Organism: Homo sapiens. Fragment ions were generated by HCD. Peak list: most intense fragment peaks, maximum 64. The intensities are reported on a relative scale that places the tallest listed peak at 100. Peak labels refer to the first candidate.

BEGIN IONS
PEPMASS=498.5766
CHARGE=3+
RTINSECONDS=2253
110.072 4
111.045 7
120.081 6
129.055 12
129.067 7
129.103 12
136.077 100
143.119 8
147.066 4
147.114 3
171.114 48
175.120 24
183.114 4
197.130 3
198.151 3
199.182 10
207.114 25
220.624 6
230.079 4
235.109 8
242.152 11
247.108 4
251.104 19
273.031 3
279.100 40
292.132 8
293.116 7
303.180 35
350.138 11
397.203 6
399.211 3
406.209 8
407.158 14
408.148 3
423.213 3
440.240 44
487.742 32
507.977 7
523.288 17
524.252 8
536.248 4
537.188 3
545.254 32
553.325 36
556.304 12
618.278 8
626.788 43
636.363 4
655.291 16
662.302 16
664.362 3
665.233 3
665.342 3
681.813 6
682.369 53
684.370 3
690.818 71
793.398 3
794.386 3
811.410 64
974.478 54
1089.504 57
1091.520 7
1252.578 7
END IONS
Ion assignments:
y1 175.120
y2 303.180
y3 440.240
y3++ 220.624
y4 553.325
y5 682.369
y6 811.410
y6++ 406.209
y7 974.478
y7++ 487.742
y8 1089.504
y8++ 545.254
y9 1252.578
y9++ 626.788
y10++ 662.302
y11++ 690.818
b2 171.114
b3 242.152
y3-NH3 423.213
y5-H2O 664.362
y5-NH3 665.342
y6-H2O 793.398
y6-NH3 794.386
y6-H2O++ 397.203
y8-H2O++ 536.248
y9-NH3++ 618.278
y11-H2O++ 681.813
a2 143.119
internal GA 129.067
internal AY-CO 207.114
internal AY 235.109
internal YD-CO 251.104
internal YD 279.100
internal GAY 292.132
internal YE 293.116
internal AYD 350.138
internal GAYD 407.158
internal DYEE 537.188
imm H 110.072
imm Y 136.077
Peptide call: IGAYDYEELHQR
Est. probability: 99%
Elemental formula: C66H96N18O22
Precursor error: +8.9 ppm
Intensity explained: 86%
Source protein: Noelin-3 (OLFM3, Q96PB7)
Location: 191-202
Protein's organism: Homo sapiens
Precursor neutral mass: 1492.708 Da